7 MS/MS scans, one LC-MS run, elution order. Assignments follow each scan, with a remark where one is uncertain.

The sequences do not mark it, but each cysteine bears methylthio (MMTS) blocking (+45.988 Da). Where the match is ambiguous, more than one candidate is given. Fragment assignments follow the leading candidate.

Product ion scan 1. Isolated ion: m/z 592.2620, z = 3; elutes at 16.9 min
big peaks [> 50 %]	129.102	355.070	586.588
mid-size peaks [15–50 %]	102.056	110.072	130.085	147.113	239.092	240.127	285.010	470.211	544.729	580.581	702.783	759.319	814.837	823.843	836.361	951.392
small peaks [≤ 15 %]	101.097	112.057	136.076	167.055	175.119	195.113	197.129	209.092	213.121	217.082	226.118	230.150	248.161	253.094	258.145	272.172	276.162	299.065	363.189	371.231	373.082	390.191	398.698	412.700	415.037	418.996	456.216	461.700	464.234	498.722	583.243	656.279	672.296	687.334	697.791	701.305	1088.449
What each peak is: 129.10 -> y1-H2O | 586.59 -> precursor-NH3 3+ | 823.84 -> y15 2+ | 110.07 -> imm(H) | 759.32 -> y14 2+ | 836.36 -> y8 | 147.11 -> y1 | 814.84 -> b15 2+ | 951.39 -> y9 | 102.06 -> imm(E) | 130.09 -> y1-NH3 | 470.21 -> b8 2+ | 702.78 -> y13 2+ | 544.73 -> y10 2+ | 258.15 -> b2 | 687.33 -> b6 | 363.19 -> y3 | 656.28 -> b12 2+ | 464.23 -> y4 | 412.70 -> b7 2+ | 697.79 -> b13-H2O 2+ | 461.70 -> b8-NH3 2+ | 583.24 -> b11-NH3 2+ | 1088.45 -> y10 | 498.72 -> b9 2+ | 217.08 -> int SE | 253.09 -> int N(+0.98)H | 371.23 -> b3 | 230.15 -> a2
ID: KELNSN(+0.98)HDGADETSEK [55%] or KELN(+0.98)SNHDGADETSEK [45%]

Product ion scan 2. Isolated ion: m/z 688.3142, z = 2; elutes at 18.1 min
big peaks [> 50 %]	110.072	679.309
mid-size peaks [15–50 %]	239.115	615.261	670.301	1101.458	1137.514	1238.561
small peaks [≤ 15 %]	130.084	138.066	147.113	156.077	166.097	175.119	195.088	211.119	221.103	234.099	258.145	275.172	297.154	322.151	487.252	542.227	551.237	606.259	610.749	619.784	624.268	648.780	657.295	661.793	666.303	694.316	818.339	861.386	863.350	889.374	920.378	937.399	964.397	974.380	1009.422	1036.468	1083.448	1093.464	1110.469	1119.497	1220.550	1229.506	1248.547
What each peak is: 110.07 -> imm(H) | 679.31 -> precursor-H2O 2+ | 1137.51 -> y10 | 239.12 -> b2 | 1238.56 -> y11 | 1101.46 -> b10 | 615.26 -> b11 2+ | 258.15 -> y2-NH3 | 937.40 -> y8 | 1119.50 -> y10-H2O | 275.17 -> y2 | 221.10 -> b2-H2O | 1036.47 -> y9 | 211.12 -> a2 | 1220.55 -> y11-H2O | 147.11 -> y1 | 606.26 -> b11-H2O 2+ | 542.23 -> b10-H2O 2+ | 551.24 -> b10 2+ | 619.78 -> y11 2+ | 861.39 -> a8 | 1229.51 -> b11 | 889.37 -> b8 | 487.25 -> y4 | 1083.45 -> b10-H2O | 130.08 -> y1-NH3 | 322.15 -> b3-H2O | 920.38 -> y8-NH3 | 818.34 -> b7
ID: HTTVNENAPDQK with a sodium ion in place of a proton (+21.982 Da) (unlocalised) [90%]

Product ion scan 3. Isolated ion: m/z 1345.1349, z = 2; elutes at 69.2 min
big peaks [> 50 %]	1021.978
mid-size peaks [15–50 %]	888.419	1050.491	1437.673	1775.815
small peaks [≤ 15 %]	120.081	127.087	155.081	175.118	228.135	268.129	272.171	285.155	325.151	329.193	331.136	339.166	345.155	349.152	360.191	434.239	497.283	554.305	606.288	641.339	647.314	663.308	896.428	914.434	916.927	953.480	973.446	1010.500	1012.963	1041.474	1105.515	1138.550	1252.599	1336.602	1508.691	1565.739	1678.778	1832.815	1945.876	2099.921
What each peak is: 1021.98 -> y23 2+ | 1050.49 -> y24 2+ | 1437.67 -> y16 | 1775.82 -> y20 | 888.42 -> y20 2+ | 1945.88 -> y22 | 1010.50 -> y12 | 1678.78 -> y19 | 1252.60 -> b14 | 973.45 -> y22 2+ | 641.34 -> y7 | 1138.55 -> y13 | 914.43 -> b10 | 554.31 -> y6 | 953.48 -> y11 | 916.93 -> y21 2+ | 1565.74 -> y18 | 1105.52 -> y25-H2O 2+ | 329.19 -> y3 | 497.28 -> y5 | 1508.69 -> y17 | 155.08 -> int GP | 268.13 -> int GPP(+15.99) | 647.31 -> b7 | 1012.96 -> y23-H2O 2+ | 1336.60 -> precursor-NH3 2+ | 1041.47 -> y24-H2O 2+ | 127.09 -> int GP-CO | 896.43 -> b10-H2O | 272.17 -> y2 | 120.08 -> imm(F) | 325.15 -> int GPP(+15.99)G | 349.15 -> b4 | 339.17 -> int PP(+15.99)GA | 175.12 -> y1 | 331.14 -> b4-H2O
ID: GFSGLQGPP(+15.99)GPP(+15.99)GAP(+15.99)GEQGPSGASGPAGPR [75%]

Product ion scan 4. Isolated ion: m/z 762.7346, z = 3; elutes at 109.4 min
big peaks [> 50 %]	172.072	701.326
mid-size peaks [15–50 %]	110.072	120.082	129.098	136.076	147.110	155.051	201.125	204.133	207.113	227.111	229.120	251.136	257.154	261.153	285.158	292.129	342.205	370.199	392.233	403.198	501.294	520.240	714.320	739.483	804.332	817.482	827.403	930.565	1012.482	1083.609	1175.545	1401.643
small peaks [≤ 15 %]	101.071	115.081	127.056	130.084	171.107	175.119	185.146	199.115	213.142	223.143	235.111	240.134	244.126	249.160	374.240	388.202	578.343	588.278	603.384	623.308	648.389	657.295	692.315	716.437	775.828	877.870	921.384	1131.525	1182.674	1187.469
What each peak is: 501.29 -> b4 | 817.48 -> y7 | 147.11 -> y1 | 110.07 -> imm(H) | 827.40 -> b15-H2O 2+ | 370.20 -> b3-H2O | 261.15 -> y2 | 930.57 -> y8 | 1131.53 -> b10 | 130.08 -> y1-NH3 | 374.24 -> y3 | 244.13 -> y2-NH3 | 388.20 -> b3 | 578.34 -> y10 2+ | 716.44 -> y6 | 101.07 -> imm(Q)
ID: HLHIPTMEN(+0.98)GPQLTTQILNK [90%]
Modifications: deamidation on N9
Backbone bonds with an ion: 9 of 19
Source protein: Branched-chain-amino-acid aminotransferase (BCAT1, A0A8V0YKJ7)

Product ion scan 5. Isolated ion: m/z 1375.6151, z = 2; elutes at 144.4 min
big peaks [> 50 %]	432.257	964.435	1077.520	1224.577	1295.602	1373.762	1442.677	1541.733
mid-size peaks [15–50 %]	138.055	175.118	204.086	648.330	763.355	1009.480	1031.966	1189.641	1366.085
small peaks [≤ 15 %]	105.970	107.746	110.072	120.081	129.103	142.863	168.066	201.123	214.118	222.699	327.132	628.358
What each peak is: 964.44 -> y8 | 1442.68 -> y12 | 1077.52 -> y9 | 1224.58 -> y10 | 1295.60 -> y11 | 1541.73 -> y13 | 432.26 -> y3 | 1031.97 -> y18 2+ | 1366.09 -> precursor-H2O 2+ | 175.12 -> y1 | 763.36 -> y6 | 648.33 -> y5 | 201.12 -> b2 | 120.08 -> imm(F)
ID: LSEGANN(+0.98)GSDFDVFAFISNDTDKER at M+1 [85%]
Modifications: deamidation on N7
Backbone bonds with an ion: 12 of 24

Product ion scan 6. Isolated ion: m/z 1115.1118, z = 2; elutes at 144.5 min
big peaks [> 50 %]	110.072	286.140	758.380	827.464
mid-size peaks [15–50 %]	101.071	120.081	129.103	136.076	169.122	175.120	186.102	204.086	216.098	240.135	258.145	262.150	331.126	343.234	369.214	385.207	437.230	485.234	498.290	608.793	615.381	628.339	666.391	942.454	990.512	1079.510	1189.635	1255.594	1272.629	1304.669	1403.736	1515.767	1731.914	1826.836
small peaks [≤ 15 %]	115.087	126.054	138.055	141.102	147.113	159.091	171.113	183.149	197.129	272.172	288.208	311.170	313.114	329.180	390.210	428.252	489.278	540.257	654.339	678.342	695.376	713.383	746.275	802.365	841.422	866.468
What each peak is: 827.46 -> y8 | 286.14 -> b3 | 1304.67 -> y12 | 990.51 -> y9 | 1403.74 -> y13 | 129.10 -> y1-H2O | 385.21 -> b4 | 136.08 -> imm(Y) | 1731.91 -> y16 | 343.23 -> y3 | 498.29 -> b5 | 615.38 -> y6 | 101.07 -> imm(Q) | 485.23 -> int PDGSK | 258.15 -> a3 | 147.11 -> y1 | 695.38 -> b7-H2O | 713.38 -> b7 | 428.25 -> int VLSQ | 866.47 -> y16 2+ | 329.18 -> int LSQ | 311.17 -> int LSQ-H2O
ID: N(+0.98)GIVLSQLVNSLYPDGSKPVK [98%]
Modifications: deamidation on N1
Backbone bonds with an ion: 11 of 20
Source protein: Transgelin (TAGLN, P19966)

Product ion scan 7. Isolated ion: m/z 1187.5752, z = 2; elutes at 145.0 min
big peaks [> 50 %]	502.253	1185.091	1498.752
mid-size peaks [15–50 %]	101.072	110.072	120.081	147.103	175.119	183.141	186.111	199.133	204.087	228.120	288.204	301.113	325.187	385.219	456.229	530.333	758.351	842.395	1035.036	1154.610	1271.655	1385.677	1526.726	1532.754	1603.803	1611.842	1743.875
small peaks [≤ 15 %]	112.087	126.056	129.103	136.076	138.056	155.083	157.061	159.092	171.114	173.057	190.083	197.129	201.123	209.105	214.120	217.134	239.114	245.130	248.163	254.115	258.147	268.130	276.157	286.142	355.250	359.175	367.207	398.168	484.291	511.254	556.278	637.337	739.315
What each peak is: 1532.75 -> y13 | 385.22 -> y3-H2O | 110.07 -> imm(H) | 175.12 -> y1 | 288.20 -> y2 | 1603.80 -> y14 | 101.07 -> imm(Q) | 842.40 -> b8 | 556.28 -> b5 | 637.34 -> y5 | 214.12 -> b2 | 136.08 -> imm(Y) | 112.09 -> imm(R-NH3)
ID: NVDNLSQAMAELSNLHAYN(+0.98)LR [60%] or NVDNLSQAMAELSN(+0.98)LHAYNLR [10%]

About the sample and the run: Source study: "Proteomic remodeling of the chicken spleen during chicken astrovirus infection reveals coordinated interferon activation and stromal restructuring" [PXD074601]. Sample: Gallus gallus. Spleen homogenized in SDS buffer, FASP digestion with trypsin/LysC after TCEP reduction and MMTS alkylation; nanoAcquity UPLC RP-18 160 min gradient, Q Exactive, data-dependent top-12 MS/MS, label-free quantification. Conditions of this sample: strain: specific-pathogen-free White Leghorn; material: spleen; time: 4 days post-infection. Protease used: trypsin. Which instrument? Q Exactive.